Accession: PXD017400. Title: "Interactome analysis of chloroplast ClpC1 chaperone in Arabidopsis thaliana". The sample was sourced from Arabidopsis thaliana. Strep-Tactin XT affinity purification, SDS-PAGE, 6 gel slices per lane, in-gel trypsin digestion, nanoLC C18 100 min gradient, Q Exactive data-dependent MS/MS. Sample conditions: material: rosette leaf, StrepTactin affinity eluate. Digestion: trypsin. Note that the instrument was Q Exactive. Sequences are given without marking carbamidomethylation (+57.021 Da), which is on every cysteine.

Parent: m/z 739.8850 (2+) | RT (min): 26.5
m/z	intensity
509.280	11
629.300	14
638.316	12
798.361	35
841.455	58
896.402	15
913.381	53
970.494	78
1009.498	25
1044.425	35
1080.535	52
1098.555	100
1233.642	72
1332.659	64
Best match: GRDVNSVLEQYAK, probability 0.90
Modified residues: none
Chemical formula: C63H103N19O22
Share of listed intensity explained: 52%
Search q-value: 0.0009
Order not fixed by the main ion series: G1-S6, V7-L8, Y11-A12
Peak labels:
  1098.555 b10
  970.494 b9
  1332.659 b12
  841.455 b8
  629.300 b6
  638.316 y5